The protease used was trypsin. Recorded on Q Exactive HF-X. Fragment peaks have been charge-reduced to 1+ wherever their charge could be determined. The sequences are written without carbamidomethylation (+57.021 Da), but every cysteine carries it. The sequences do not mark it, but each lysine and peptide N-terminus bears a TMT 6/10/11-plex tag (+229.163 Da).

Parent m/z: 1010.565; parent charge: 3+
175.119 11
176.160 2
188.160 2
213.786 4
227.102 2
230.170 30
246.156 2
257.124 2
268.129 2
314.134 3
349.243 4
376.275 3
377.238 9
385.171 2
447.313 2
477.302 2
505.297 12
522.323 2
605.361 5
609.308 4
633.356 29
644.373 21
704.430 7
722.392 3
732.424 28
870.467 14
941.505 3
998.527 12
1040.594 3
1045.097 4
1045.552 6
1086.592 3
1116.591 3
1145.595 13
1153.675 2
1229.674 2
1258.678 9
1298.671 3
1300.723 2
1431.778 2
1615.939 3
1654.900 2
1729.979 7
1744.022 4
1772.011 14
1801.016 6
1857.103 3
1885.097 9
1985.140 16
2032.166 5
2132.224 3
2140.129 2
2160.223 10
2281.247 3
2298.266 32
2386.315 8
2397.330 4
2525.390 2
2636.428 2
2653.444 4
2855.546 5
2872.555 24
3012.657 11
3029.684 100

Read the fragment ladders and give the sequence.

The neutral mass of the precursor (m/z 1010.565, 3+) is 3028.673 Da.

Beginning at water plus a proton (19.018), read the y ions from the C-terminus:
y1 175.119: +156.101 = R
y2 246.156: +71.037 = A
y? 644.373: +398.217 = residues not identified by this step
y? 870.467: +226.094 = a gap that could be E + P
y? 941.505: +71.038 = A
y? 998.527: +57.022 = G
y? 1145.595: +147.068 = F
y? 1258.678: +113.083 = L/I
y? 1615.939: +357.261 = K(+229.16)
y? 1729.979: +114.040 = N
y? 1801.016: +71.037 = A
y? 1985.140: +184.124 = a gap that could be A + L/I
y? 2298.266: +313.126 = residues not identified by this step
y? 2397.330: +99.064 = V
y? 2525.390: +128.060 = Q
y? 2653.444: +128.054 = Q
From the final y ion to the whole peptide (MH+): 376.24 = F with the terminal +229.16

The b-ion series, read from the N-terminus, with a start of 1.007 (one proton):
b1 377.238: +376.231 = F with the terminal +229.16
b2 505.297: +128.059 = Q
b3 633.356: +128.059 = Q
b4 732.424: +99.068 = V
b? 1045.552: +313.128 = residues not identified by this step
b? 1116.591: +71.039 = A
b? 1229.674: +113.083 = L/I
b? 1772.011: +542.337 = residues not identified by this step
b? 1885.097: +113.086 = L/I
b? 2032.166: +147.069 = F
b? 2160.223: +128.057 = a gap that could be Q, or A + G
b? 2386.315: +226.092 = a gap that could be E + P

That gives FQQV{313.128}ALANKLFGA{226.092}{398.217}AR; these steps do not settle the rest. I and L are not distinguished.

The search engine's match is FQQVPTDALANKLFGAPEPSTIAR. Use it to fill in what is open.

The gap of 313.128 is PTD, calculated 313.127.
The gap of 226.092 is PE, calculated 226.095.
The gap of 398.217 is PSTI, calculated 398.217.
Peptide mass: 3028.675 Da (calculated).

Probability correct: 0.99
Assignments: y1 = 175.119; int(PE) = 227.102; whole tag = 230.170; y2 = 246.156; int(QQ) = 257.124; int(PTD) = 314.134; a1 = 349.243; b1 = 377.238; int(PTDA) = 385.171; a2 = 477.302; b2 = 505.297; a3 = 605.361; b3 = 633.356; y6 = 644.373; a4 = 704.430; b4 = 732.424; y8 = 870.467; y9 = 941.505; y10 = 998.527; b15²⁺ = 1045.097; b7 = 1045.552; b8 = 1116.591; y11 = 1145.595; b9 = 1229.674; y12 = 1258.678; y13 = 1615.939; y14 = 1729.979; a12 = 1744.022; b12 = 1772.011; y15 = 1801.016; a13 = 1857.103; b13 = 1885.097; y17 = 1985.140; b14 = 2032.166; a16 = 2132.224; b16 = 2160.223; y20-NH3 = 2281.247; y20 = 2298.266; b18 = 2386.315; y21 = 2397.330; y22 = 2525.390; y23-NH3 = 2636.428; y23 = 2653.444; parent = 3029.684